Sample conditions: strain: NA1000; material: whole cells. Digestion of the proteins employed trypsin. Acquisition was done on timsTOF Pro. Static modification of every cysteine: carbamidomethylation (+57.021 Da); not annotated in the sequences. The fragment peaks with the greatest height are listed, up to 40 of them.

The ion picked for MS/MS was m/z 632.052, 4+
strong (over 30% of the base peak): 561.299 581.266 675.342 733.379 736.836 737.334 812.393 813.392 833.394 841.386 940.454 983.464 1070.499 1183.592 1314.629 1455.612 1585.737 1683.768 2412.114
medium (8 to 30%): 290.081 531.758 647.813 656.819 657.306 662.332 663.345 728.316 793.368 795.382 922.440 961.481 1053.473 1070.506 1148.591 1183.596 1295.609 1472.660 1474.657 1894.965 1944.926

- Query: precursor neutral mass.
  Mass (neutral) 2524.179 Da, computed as (m/z − 1.00728) × 4.

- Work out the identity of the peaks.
  y5 561.299, y6 +N 675.342, y7 +H 812.393, y9 +GN 983.464, y10 +S 1070.499, y11 +L 1183.592, y12²⁺ +E 656.819, y13 +C 1472.660, y13²⁺ 736.836, y14 +I 1585.737, y14²⁺ 793.368, y17 +PYV 1944.926, y22 2412.114, b6 581.266, b8 +PY 841.386, b9 +V 940.454, y7-NH3 795.382, y10-NH3 1053.473, y12-NH3 1295.609, y12-H2O²⁺ 647.813, y13-NH3 1455.612, y13-NH3²⁺ 728.316, b9-H2O 922.440, a8 813.392, int CE 290.081, y13²⁺+i 737.334

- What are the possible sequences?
  IGADHSPYVICELSGNHNGSLER - 0.99
Looks chimeric with: HYKGEAFVEVASLDEAK [z=3] - y6 662.332, y7 733.379, b7 833.394, y9 961.481